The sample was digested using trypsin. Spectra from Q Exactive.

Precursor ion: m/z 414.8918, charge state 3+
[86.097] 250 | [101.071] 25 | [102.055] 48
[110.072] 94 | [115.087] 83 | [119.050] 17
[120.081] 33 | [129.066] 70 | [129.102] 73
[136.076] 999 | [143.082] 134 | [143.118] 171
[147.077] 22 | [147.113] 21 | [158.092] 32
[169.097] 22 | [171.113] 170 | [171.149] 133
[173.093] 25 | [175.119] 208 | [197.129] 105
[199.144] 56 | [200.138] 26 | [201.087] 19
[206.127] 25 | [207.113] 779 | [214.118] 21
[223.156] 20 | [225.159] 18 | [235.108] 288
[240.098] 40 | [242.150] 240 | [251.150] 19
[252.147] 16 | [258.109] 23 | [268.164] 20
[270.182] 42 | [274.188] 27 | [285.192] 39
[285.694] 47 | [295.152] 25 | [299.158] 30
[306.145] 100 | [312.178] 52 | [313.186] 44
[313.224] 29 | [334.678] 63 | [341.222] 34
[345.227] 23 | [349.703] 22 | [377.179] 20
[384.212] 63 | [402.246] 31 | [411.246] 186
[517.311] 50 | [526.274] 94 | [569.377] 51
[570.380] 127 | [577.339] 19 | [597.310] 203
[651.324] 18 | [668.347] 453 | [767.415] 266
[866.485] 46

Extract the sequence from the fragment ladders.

The 3+ precursor at m/z 414.8918 corresponds to a neutral mass of 1241.654 Da.

y series | from C-terminus | start H2O + H+ (19.018):
y1 175.119: +156.101 = R
y2 312.178: +137.059 = H
y3 411.246: +99.068 = V
y4 526.274: +115.028 = D
y5 597.310: +71.036 = A
y6 668.347: +71.037 = A
y7 767.415: +99.068 = V
y8 866.485: +99.070 = V
Step from the final y ion to the whole peptide (MH+): 376.18 = a gap of unknown composition

b series, N-terminal residue first, counted from a proton (1.007):
b2 235.108: +234.101 = a mass that would fit A + Y, or F + S, or H + P
b3 306.145: +71.037 = A
b4 377.179: +71.034 = A

What the steps support is <gap 234.101>AAVVAADVHR; they leave the rest open.

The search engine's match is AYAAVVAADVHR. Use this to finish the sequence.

234.101 Da is AY, whose residues add up to 234.100.
Its calculated mass is 1241.652 Da, and the precursor gives 1241.654.

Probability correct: 99%
Fragment ions:
- 110.072: immonium H
- 115.087: AA-CO internal
- 136.076: immonium Y
- 143.082: AA internal
- 143.118: AV-CO internal
- 158.092: y1-NH3+
- 171.113: AV internal
- 171.149: VV-CO internal
- 175.119: y1+
- 199.144: VV internal
- 206.127: y3++
- 207.113: a2+
- 235.108: b2+
- 242.150: AAV internal
- 258.109: AAD internal
- 270.182: AVV internal
- 295.152: y2-NH3+
- 299.158: y5++
- 306.145: b3+
- 312.178: y2+
- 334.678: y6++
- 377.179: b4+
- 384.212: y7++
- 411.246: y3+
- 526.274: y4+
- 597.310: y5+
- 651.324: y6-NH3+
- 668.347: y6+
- 767.415: y7+
- 866.485: y8+